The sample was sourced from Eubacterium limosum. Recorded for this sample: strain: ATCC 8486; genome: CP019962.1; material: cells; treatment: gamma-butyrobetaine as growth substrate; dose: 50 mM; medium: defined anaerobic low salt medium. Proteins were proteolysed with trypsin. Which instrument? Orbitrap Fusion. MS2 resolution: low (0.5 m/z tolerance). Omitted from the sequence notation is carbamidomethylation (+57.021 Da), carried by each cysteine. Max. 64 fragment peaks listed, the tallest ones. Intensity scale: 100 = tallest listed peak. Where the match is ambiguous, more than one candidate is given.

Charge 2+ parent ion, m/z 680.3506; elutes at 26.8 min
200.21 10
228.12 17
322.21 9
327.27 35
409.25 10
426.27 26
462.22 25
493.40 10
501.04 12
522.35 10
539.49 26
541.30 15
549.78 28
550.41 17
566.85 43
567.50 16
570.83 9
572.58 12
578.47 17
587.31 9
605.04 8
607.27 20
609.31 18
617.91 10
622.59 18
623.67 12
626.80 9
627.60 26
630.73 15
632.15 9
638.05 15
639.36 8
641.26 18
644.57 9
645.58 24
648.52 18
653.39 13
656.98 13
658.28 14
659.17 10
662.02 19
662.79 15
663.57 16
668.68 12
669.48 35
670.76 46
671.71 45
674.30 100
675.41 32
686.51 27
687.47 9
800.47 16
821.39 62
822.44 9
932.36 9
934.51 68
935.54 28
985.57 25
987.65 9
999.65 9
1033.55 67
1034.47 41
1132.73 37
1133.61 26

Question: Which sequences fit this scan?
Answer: NIVVLM(+15.99)PDTGER (99%)

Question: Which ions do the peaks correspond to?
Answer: 200.21 is a2, 228.12 is b2, 327.27 is b3, 409.25 is b4-NH3, 426.27 is b4, 462.22 is y4, 522.35 is b5-NH3, 539.49 is b5, 566.85 is y10++, 674.30 is y6, 675.41 is y6 isotope, 686.51 is b6, 687.47 is b6 isotope, 821.39 is y7, 822.44 is y7 isotope, 934.51 is y8, 935.54 is y8 isotope, 999.65 is b9, 1033.55 is y9, 1034.47 is y9 isotope, 1132.73 is y10, 1133.61 is y10 isotope

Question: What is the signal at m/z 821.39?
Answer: The annotation at m/z 821.39 is y7, which stands for the last 7 residues (MPDTGER), charge 1+.

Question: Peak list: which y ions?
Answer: y4, y6, y7, y8, y9 and y10.

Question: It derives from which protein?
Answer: Cysteine synthase (B2M23_03850, A0AAC9QSC8), residues 289 to 300 (shared; other genes: 2).

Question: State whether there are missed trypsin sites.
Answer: No.